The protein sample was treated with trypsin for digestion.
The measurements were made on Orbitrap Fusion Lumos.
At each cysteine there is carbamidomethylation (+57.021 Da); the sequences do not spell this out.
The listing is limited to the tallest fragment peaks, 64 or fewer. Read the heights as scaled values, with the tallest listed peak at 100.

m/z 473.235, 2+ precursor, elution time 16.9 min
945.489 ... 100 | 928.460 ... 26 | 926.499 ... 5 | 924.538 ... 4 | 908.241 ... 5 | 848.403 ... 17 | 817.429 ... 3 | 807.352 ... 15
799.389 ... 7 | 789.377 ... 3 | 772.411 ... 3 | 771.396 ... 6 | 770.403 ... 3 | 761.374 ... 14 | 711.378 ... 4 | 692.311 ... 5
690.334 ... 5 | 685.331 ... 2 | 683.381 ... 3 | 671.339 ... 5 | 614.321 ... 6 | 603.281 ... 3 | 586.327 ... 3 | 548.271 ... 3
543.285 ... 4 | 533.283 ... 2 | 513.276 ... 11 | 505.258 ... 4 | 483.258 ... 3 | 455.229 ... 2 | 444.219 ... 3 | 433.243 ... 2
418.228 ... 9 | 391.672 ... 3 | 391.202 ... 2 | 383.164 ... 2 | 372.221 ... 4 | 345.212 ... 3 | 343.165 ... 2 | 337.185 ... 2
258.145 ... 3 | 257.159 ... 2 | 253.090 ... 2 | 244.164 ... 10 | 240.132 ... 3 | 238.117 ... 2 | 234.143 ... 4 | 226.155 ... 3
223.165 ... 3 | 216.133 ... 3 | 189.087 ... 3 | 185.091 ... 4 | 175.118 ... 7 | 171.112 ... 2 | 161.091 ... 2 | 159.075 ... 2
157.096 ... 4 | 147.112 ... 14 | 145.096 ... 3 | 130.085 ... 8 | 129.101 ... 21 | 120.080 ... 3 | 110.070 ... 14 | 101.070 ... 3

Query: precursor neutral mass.
944.455 Da [(m/z − 1.00728) × 2].

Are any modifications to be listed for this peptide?
Nope.

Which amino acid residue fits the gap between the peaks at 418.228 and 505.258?
Measured gap 87.030 versus residue mass 87.032: a match to serine (S).

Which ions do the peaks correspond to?
101.070 → Q immonium
129.101 → y1-H2O
130.085 → y1-NH3
147.112 → y1
157.096 → a2
185.091 → b2
216.133 → y2-H2O
234.143 → y2
238.117 → b3-H2O
418.228 → y4
505.258 → y5
690.334 → y7
761.374 → y8
848.403 → y9

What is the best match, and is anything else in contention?
PSAGQSPSSK
How sure: near certain, 99%

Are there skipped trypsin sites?
No.